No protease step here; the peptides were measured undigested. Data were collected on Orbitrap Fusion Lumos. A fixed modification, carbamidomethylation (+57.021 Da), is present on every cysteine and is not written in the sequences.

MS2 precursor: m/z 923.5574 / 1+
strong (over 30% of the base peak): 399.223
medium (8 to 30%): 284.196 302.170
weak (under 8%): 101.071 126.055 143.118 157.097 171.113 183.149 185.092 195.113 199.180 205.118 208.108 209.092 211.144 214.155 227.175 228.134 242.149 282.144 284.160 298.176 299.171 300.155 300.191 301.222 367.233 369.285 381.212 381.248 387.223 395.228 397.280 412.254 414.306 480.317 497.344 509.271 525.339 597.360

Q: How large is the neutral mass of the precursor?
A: 922.550 Da, where the mass equals 1 times (m/z − 1.00728).

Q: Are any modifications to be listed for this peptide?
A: None.

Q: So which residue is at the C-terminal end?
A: Valine, V.

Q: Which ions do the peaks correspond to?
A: 101.071 = immonium Q, 143.118 = LG-28 internal, 157.097 = PS-28 internal, 171.113 = LG internal, 185.092 = PS internal, 195.113 = PP internal, 199.180 = a2, 205.118 = y2, 214.155 = IQ-28 internal, 227.175 = b2, 242.149 = IQ internal, 282.144 = PPS internal, 284.160 = y3-18, 284.196 = b3, 299.171 = GIQ internal, 302.170 = y3, 369.285 = a4, 381.212 = y4-18, 397.280 = b4, 399.223 = y4, 412.254 = LGIQ internal, 497.344 = a5, 509.271 = y5-18, 525.339 = b5

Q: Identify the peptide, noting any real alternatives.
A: ILGIQPPSV
ID confidence: 0.98